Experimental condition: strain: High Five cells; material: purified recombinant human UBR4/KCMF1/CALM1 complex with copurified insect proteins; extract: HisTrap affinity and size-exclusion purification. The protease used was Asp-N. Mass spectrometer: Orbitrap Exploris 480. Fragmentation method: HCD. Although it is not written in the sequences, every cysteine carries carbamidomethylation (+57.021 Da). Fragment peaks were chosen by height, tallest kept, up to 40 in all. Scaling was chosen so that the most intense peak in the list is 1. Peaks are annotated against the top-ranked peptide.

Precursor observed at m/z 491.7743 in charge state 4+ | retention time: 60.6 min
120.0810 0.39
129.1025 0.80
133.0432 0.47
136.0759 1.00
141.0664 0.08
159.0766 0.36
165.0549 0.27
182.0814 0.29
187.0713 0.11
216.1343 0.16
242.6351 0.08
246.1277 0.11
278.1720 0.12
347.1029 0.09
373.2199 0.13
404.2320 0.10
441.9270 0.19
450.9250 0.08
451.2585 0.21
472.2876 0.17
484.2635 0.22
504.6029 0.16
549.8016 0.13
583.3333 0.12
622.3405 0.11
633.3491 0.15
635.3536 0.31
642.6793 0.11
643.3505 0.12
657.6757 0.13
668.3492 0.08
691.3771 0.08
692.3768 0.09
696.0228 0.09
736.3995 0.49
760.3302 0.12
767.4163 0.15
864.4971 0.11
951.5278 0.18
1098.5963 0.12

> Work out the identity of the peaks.
120.08 (imm. F), 136.08 (imm. Y), 216.13 (internal SK), 242.64 (b4^2+), 373.22 (y3), 472.29 (y4), 484.26 (b4), 549.80 (y9^2+), 583.33 (b5), 622.34 (y16^3+), 635.35 (y5), 691.38 (y12^2+), 736.40 (y6), 767.42 (b7), 864.50 (y7), 951.53 (y8), 1098.60 (y9)

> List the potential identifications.
- VNNRVPSVFSKTYVTPR: 0.99